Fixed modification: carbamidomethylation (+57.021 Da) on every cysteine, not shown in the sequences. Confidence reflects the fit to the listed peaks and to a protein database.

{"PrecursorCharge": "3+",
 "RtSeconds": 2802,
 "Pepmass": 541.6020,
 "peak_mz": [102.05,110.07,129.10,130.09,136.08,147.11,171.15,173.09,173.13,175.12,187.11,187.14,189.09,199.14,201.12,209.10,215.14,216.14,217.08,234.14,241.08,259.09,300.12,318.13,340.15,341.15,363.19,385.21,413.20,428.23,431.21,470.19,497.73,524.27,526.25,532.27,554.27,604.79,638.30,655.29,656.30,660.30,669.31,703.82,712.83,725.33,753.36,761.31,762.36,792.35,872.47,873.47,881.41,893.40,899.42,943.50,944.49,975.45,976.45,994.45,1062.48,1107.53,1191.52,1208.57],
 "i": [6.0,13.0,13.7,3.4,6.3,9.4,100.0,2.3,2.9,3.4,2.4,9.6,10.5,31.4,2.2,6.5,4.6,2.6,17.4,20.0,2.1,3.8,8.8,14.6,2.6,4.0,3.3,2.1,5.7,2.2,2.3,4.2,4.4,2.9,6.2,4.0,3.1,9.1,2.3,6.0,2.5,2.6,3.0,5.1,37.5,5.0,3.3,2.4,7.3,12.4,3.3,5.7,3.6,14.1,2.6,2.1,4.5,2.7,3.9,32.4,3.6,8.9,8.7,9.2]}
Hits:
1) VVSETITTHEYESK, 50%
2) VVSETLTTHEYESK, 50%
Measured neutral mass: 1621.784 Da
Peak labels (top candidate): 102.05 immonium E, 110.07 immonium H, 129.10 y1-H2O, 130.09 y1-NH3, 136.08 immonium Y, 147.11 y1, 171.15 a2, 173.09 y3-H2O++, 187.11 internal VS, 187.14 internal TI-CO, 189.09 internal SE-CO, 199.14 b2, 215.14 internal TI, 216.14 y2-H2O, 217.08 internal SE, 234.14 y2, 300.12 internal SET-H2O, 318.13 internal SET, 363.19 y3, 431.21 internal SETI, 497.73 y8++, 526.25 y4, 554.27 y9++, 604.79 y10++, 655.29 y5, 660.30 y11-H2O++, 669.31 y11++, 703.82 y12-H2O++, 712.83 y12++, 753.36 y13-H2O++, 762.36 y13++, 792.35 y6, 893.40 y7, 994.45 y8, 1107.53 y9, 1208.57 y10

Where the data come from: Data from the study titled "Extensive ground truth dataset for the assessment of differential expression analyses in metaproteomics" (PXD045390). Digested with trypsin. Instrument: Orbitrap Exploris 480 (fragmentation by HCD).